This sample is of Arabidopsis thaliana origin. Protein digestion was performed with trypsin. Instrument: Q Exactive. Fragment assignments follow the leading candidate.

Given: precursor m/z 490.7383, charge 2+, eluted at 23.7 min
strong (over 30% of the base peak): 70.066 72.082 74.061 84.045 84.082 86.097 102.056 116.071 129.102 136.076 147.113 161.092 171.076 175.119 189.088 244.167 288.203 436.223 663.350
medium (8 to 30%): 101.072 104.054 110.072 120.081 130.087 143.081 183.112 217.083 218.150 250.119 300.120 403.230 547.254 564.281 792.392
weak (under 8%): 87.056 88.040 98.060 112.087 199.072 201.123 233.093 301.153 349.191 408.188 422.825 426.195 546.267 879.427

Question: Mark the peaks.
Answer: 84.082 imm(K-NH3); 129.102 y1-H2O; 74.061 a1; 161.092 a2; 72.082 imm(V); 147.113 y1; 189.088 b2; 102.056 imm(E); 171.076 b2-H2O; 84.045 imm(E-H2O); 436.223 y4; 663.350 y6; 792.392 y7; 130.087 y1-NH3; 218.150 y2; 300.120 b3-H2O; 101.072 imm(Q); 547.254 y5-NH3; 564.281 y5; 104.054 imm(M); 217.083 internal-SE; 879.427 y8; 349.191 y3; 199.072 internal-SE-H2O; 201.123 y2-NH3; 546.267 y5-H2O

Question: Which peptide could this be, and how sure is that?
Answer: TSEVQSMAK
Confidence: 0.99
Next best: none close

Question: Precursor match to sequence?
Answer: The calculated value is m/z 490.7395, and the resulting error is -2.4 ppm.

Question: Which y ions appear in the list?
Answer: y1, y2, y3, y4, y5, y6, y7 and y8.